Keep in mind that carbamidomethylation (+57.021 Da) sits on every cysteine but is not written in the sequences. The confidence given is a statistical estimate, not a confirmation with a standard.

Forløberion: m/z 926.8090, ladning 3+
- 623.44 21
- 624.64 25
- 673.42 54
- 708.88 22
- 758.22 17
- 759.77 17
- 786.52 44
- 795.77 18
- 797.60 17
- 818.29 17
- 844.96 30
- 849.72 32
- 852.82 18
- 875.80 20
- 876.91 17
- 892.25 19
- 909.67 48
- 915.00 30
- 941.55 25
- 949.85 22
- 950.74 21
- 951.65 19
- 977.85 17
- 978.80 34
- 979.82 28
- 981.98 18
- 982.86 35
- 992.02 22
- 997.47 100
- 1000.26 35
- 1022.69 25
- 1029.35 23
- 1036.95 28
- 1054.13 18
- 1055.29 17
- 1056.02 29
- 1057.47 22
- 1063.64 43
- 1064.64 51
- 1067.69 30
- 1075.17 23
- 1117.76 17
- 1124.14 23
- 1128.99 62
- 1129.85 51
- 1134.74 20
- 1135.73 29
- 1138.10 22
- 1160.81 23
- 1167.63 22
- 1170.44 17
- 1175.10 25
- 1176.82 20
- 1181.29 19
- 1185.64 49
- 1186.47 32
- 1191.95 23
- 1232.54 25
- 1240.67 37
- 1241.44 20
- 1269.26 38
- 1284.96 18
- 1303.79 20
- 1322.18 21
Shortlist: {"TLIENAAK[Label:13C(6)15N(2)]EPEIVDLANYINEMGGR[Label:13C(6)15N(4)]": "secure, 99%"}
Molecular formula: C107[13C]12H194N26[15N]6O41S
Calculated monoisotopic mass: 2777.4025 Da
Matched intensity: 24%
Bonds covered: 8 of 24
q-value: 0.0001
Taxon: Staphylococcus aureus
Order taken from the database: T1-E9, E11-L15, N17-Y18, N20-M22, G24-R25
Marked peaks:
- 623.44 21 [unknown]
- 624.64 25 [unknown]
- 673.42 54 [y6]
- 708.88 22 [unknown]
- 758.22 17 [unknown]
- 759.77 17 [unknown]
- 786.52 44 [y7]
- 795.77 18 [unknown]
- 797.60 17 [unknown]
- 818.29 17 [unknown]
- 844.96 30 [unknown]
- 849.72 32 [b8 or b16-18^2]
- 852.82 18 [y15^2]
- 875.80 20 [unknown]
- 876.91 17 [unknown]
- 892.25 19 [unknown]
- 909.67 48 [unknown]
- 915.00 30 [unknown]
- 941.55 25 [unknown]
- 949.85 22 [unknown]
- 950.74 21 [unknown]
- 951.65 19 [unknown]
- 977.85 17 [unknown]
- 978.80 34 [b9]
- 979.82 28 [unknown]
- 981.98 18 [unknown]
- 982.86 35 [unknown]
- 992.02 22 [unknown]
- 997.47 100 [b18^2]
- 1000.26 35 [unknown]
- 1022.69 25 [unknown]
- 1029.35 23 [unknown]
- 1036.95 28 [unknown]
- 1054.13 18 [unknown]
- 1055.29 17 [unknown]
- 1056.02 29 [unknown]
- 1057.47 22 [unknown]
- 1063.64 43 [y9]
- 1064.64 51 [unknown]
- 1067.69 30 [unknown]
- 1075.17 23 [unknown]
- 1117.76 17 [unknown]
- 1124.14 23 [unknown]
- 1128.99 62 [unknown]
- 1129.85 51 [unknown]
- 1134.74 20 [y10]
- 1135.73 29 [unknown]
- 1138.10 22 [unknown]
- 1160.81 23 [unknown]
- 1167.63 22 [unknown]
- 1170.44 17 [unknown]
- 1175.10 25 [unknown]
- 1176.82 20 [unknown]
- 1181.29 19 [unknown]
- 1185.64 49 [unknown]
- 1186.47 32 [unknown]
- 1191.95 23 [unknown]
- 1232.54 25 [unknown]
- 1240.67 37 [b22^2]
- 1241.44 20 [unknown]
- 1269.26 38 [b23^2]
- 1284.96 18 [unknown]
- 1303.79 20 [unknown]
- 1322.18 21 [unknown]

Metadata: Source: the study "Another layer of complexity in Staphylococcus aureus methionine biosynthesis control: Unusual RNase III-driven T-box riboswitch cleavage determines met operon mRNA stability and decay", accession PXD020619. Species: Staphylococcus aureus subsp. aureus str. Newman. Proteins were digested with trypsin. Fragmentation was done with CID. Fragment tolerance: 0.5 m/z.